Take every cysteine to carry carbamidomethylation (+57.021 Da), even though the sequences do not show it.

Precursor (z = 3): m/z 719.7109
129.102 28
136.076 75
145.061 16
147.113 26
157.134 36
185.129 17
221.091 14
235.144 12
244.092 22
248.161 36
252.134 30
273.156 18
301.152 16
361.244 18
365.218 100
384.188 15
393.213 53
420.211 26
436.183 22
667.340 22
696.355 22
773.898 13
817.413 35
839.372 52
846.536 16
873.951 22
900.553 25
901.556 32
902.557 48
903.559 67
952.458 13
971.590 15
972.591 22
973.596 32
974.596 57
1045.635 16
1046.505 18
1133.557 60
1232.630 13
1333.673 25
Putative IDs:
#1 EPALLSGGVTVSGGHVYIGSEK	fairly high
Elemental formula: C95H153N25O32
Precursor mass error: -0.2 ppm
Explained intensity: 36%
Bonds covered: 9 of 21
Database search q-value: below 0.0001
Observed mass: 2156.111 Da
Assigned peaks:
m/z 129.102: y1-H2O
m/z 136.076: immonium Y
m/z 147.113: y1
m/z 301.152: internal SGGV
m/z 393.213: b4-H2O
m/z 420.211: y4
m/z 667.340: y13++
m/z 696.355: y6
m/z 773.898: y16++
m/z 817.413: y17++
m/z 873.951: y18++
m/z 1133.557: y11
m/z 1232.630: y12
m/z 1333.673: y13

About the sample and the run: In terms of species, the sample is from Escherichia coli. Experimental condition: strain: K-12; material: cell pellet; medium: M9 minimal medium with glucose. Protease used: trypsin. The instrument was Q Exactive Plus, and the fragmentation method was HCD.